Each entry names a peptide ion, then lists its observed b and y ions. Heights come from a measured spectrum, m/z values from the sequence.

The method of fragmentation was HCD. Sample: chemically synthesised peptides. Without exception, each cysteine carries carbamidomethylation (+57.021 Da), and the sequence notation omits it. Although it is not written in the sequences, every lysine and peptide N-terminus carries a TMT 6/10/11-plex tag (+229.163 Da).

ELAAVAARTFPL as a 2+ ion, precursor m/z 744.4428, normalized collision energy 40
229.155=0.900 y2
359.213=1.000 b1
376.223=0.070 y3
472.297=0.470 b2
506.311=0.260 b8++
543.334=0.550 b3
556.835=0.080 b9++
614.371=0.820 b4
630.369=0.090 b10++
633.372=0.040 y5
678.896=0.030 b11++
704.409=0.050 y6
713.440=0.590 b5
775.446=0.140 y7
784.477=0.440 b6
855.514=0.180 b7
874.515=0.130 y8
945.552=0.200 y9
1016.589=0.350 y10
1129.673=0.310 y11
1259.731=0.080 b10

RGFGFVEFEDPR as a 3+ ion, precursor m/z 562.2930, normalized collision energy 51
175.119=0.950 y1
193.639=0.030 b1++
222.150=0.020 b2++
272.172=1.000 y2
295.684=0.010 b3++
324.195=0.090 b4++
386.271=0.060 b1
397.729=0.080 b5++
447.263=0.040 b6++
511.785=0.030 b7++
590.361=0.020 b3
647.383=0.100 b4
794.451=0.090 b5
893.519=0.010 b6
1022.562=0.010 b7

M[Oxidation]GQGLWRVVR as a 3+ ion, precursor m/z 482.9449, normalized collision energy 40
175.119=1.000 y1
265.182=0.020 y4++
274.187=0.140 y2
358.222=0.090 y5++
373.256=0.280 y3
377.206=0.020 b1
414.764=0.020 y6++
434.227=0.030 b2
443.275=0.070 y7++
507.304=0.080 y8++
529.357=0.020 y4
535.815=0.580 y9++
537.789=0.020 b7++
619.307=0.070 b4
715.436=0.020 y5
732.391=0.020 b5
885.542=0.020 y7
1070.622=0.030 y9

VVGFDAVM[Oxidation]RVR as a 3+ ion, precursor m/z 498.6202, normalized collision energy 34
175.119=0.346 y1
215.648=0.036 y3++
274.187=0.055 y2
329.239=0.255 b1
338.700=0.018 y5++
428.307=0.182 b2
430.288=0.018 y3
431.732=0.018 y7++
485.328=0.364 b3
533.777=0.018 y9++
577.324=0.109 y4
583.311=0.073 y10++
610.837=0.127 b9++
632.397=0.182 b4
660.371=0.109 b10++
747.429=1.000 y6
818.461=0.218 b6
917.529=0.036 b7

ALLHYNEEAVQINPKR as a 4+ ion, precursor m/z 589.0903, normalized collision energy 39
175.119=0.080 y1
301.207=0.120 b1
315.218=0.040 y3++
332.721=0.550 b4++
372.240=0.030 y4++
414.291=0.450 b2
428.782=0.040 y5++
471.274=0.110 b6++
492.811=0.080 y6++
527.375=1.000 b3
535.795=0.080 b7++
542.345=0.090 y7++
577.864=0.200 y8++
600.317=0.060 b8++
609.662=0.030 y13+++
629.430=0.030 y3
635.835=0.070 b9++
642.385=0.170 y9++
664.434=0.130 b4
685.369=0.020 b10++
706.907=0.150 y10++
743.473=0.030 y4
763.928=0.280 y11++
827.498=0.010 b5
845.460=0.150 y12++
856.557=0.020 y5
913.989=0.010 y13++
984.615=0.030 y6
1083.684=0.010 y7

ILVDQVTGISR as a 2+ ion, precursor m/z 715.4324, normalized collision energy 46
175.119=0.720 y1
262.151=0.180 y2
343.254=1.000 b1
375.235=0.060 y3
432.257=0.190 y4
456.338=0.740 b2
533.304=0.150 y5
555.407=0.390 b3
632.373=0.070 y6
670.434=0.910 b4
760.431=0.700 y7
798.492=0.440 b5
875.458=0.100 y8
897.561=0.050 b6
974.527=0.070 y9
998.608=0.030 b7
1087.611=0.130 y10

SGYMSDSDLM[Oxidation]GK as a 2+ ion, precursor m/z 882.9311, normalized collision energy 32
317.202=0.280 b1
374.224=0.150 b2
376.276=0.230 y1
433.297=0.450 y2
537.287=0.420 b3
580.333=0.090 y3
668.328=0.330 b4
693.417=0.270 y4
755.360=0.150 b5
808.444=0.060 y5
870.386=1.000 b6
895.476=0.270 y6
957.419=0.060 b7
1010.503=0.040 y7
1072.445=0.970 b8
1097.535=0.110 y8
1185.530=0.230 b9
1228.575=0.100 y9
1332.565=0.030 b10
1389.586=0.040 b11
1448.660=0.050 y11

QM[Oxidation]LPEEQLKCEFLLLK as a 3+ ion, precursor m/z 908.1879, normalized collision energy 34
358.229=0.620 b1
376.276=1.000 y1
489.360=0.570 y2
505.264=0.330 b2
602.444=0.470 y3
618.348=0.450 b3
715.528=0.260 y4
754.967=0.390 y8++
786.447=0.290 b9++
811.509=0.230 y9++
844.444=0.140 b5
862.596=0.330 y5
866.462=0.100 b10++
875.539=0.420 y10++
930.984=0.230 b11++
940.060=0.260 y11++
973.486=0.110 b6
991.639=0.140 y6
1004.518=0.180 b12++
1053.108=0.830 y13++
1061.060=0.160 b13++
1101.545=0.050 b7
1109.650=0.130 y14++
1117.602=0.180 b14++
1151.670=0.400 y7
1183.167=0.090 y15++
1214.629=0.050 b8

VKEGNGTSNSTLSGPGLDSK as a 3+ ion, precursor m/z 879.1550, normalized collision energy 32
376.276=0.143 y1
423.250=0.428 y6++
463.308=0.714 y2
578.335=0.428 y3
616.356=0.143 b8++
673.377=0.428 b9++
716.893=0.571 b10++
748.440=0.143 y5
767.417=1.000 b11++
823.959=0.714 b12++
845.493=0.714 y6
867.475=0.857 b13++
895.986=0.286 b14++
902.514=0.714 y7
989.547=0.857 y8
1087.079=0.143 b18++
1102.631=0.143 y9

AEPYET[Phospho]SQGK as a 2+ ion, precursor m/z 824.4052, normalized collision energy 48
301.207=1.000 b1
376.276=0.190 y1
430.250=0.750 b2
433.297=0.330 y2
527.303=0.150 b3
561.356=0.090 y3
648.388=0.160 y4
690.366=0.090 b4
819.409=0.050 b5

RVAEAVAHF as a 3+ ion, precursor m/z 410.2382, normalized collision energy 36
166.086=0.120 y1
193.639=0.050 b1++
278.692=0.040 b3++
303.145=0.130 y2
343.213=0.680 b4++
374.182=0.030 y3
378.732=1.000 b5++
386.271=0.030 b1
428.266=0.880 b6++
463.785=0.310 b7++
556.377=0.020 b3
685.419=0.180 b4
756.457=0.360 b5
855.525=0.160 b6
926.562=0.040 b7

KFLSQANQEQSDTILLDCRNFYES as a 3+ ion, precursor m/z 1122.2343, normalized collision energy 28
294.218=0.050 b1++
398.156=0.080 y3
424.294=0.090 b3++
467.810=0.070 b4++
531.839=0.160 b5++
567.358=0.250 b6++
587.428=0.090 b1
624.379=0.230 b7++
688.409=0.500 b8++
752.930=0.880 b9++
815.368=0.080 y6
816.959=0.740 b10++
847.581=0.090 b3
860.475=0.330 b11++
917.989=0.870 b12++
934.613=0.050 b4
968.512=0.710 b13++
975.399=0.660 y7
1025.054=0.910 b14++
1062.671=0.070 b5
1081.597=1.000 b15++
1090.426=0.590 y8
1133.708=0.100 b6
1138.139=0.360 b16++
1195.652=0.590 b17++
1203.510=0.510 y9
1247.751=0.070 b7
1316.594=0.590 y10
1375.810=0.050 b8
1429.678=0.150 y11
1484.274=0.130 b21++
1530.726=0.100 y12
1732.785=0.090 y14

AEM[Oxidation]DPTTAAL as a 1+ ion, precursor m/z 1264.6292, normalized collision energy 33
301.207=0.205 b1
430.250=0.386 b2
573.324=0.091 y6
577.285=0.114 b3
692.312=1.000 b4
890.413=0.068 b6
991.460=0.114 b7
1062.497=0.182 b8
1133.535=0.136 b9